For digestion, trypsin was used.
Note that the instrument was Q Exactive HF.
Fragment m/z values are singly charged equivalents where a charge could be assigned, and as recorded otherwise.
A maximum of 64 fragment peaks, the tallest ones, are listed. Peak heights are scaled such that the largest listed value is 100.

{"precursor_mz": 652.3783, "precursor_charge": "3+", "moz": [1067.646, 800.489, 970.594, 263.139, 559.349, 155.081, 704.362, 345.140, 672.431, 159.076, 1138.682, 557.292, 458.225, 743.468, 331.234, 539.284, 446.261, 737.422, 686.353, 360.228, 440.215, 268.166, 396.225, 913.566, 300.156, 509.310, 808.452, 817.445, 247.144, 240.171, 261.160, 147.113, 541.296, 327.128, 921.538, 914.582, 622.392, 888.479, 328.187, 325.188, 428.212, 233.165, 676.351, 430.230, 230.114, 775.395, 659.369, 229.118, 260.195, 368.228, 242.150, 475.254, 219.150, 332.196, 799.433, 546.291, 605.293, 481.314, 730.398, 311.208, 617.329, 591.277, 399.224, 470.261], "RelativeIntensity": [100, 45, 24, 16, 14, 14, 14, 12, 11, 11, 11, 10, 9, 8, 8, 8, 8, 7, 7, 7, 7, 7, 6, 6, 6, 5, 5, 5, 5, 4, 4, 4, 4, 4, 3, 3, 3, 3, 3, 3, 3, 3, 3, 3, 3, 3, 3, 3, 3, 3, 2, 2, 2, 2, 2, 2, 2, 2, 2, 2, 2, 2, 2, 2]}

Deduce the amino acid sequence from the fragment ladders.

At charge 3+, a precursor m/z of 652.3783 gives a neutral mass of 1954.113 Da.

From a start of water plus a proton (19.018), the y ions read from the C-terminal end:
y1 147.113: +128.095 = K
y2 260.195: +113.082 = L/I
y3 331.234: +71.039 = A
y4 446.261: +115.027 = D
y5 559.349: +113.088 = L/I
y6 672.431: +113.082 = L/I
y7 743.468: +71.037 = A
y8 800.489: +57.021 = G
y9 913.566: +113.077 = L/I
y10 970.594: +57.028 = G
y11 1067.646: +97.052 = P
y12 1138.682: +71.036 = A
MH+ - last y ion: 816.44 = unidentified residues

The b series goes from the N-terminus, and its starting value is a proton (1.007):
b2 159.076: +158.069 = perhaps A + S, or G + T (order unknown)
b3 230.114: +71.038 = A
b4 345.140: +115.026 = D
b5 458.225: +113.085 = L/I
b6 557.292: +99.067 = V
b7 704.362: +147.070 = F
b8 817.445: +113.083 = L/I
b9 888.479: +71.034 = A

Result: [158.069]ADLVFLAPGLGALLDALK, incomplete where a mass is shown. L is written for L/I.

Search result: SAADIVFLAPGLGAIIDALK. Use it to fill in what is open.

158.069 = SA (calculated 158.069)
The peptide's calculated mass is 1954.114 Da.

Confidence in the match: 0.99
Ion assignments: y1 147.113, int. PG 155.081, b2 159.076, int. VF-CO 219.150, int. DI 229.118, b3 230.114, int. FL-CO 233.165, int. LGA 242.150, int. VF 247.144, y2 260.195, int. FL 261.160, int. PGL 268.166, int. ADI 300.156, int. PGLG 325.188, b4-H2O 327.128, int. DIV 328.187, y3 331.234, int. FLA 332.196, b4 345.140, int. IVF 360.228, int. PGLGA 396.225, int. ADIV 399.224, a5 430.230, b5-H2O 440.215, y4 446.261, b5 458.225, int. DIVF 475.254, int. PGLGAI 509.310, b6-H2O 539.284, b6 557.292, y5 559.349, y6 672.431, b7-H2O 686.353, b7 704.362, y7 743.468, b8-H2O 799.433, y8 800.489, b8 817.445, b9 888.479, y9 913.566, y10 970.594, y11 1067.646, y12 1138.682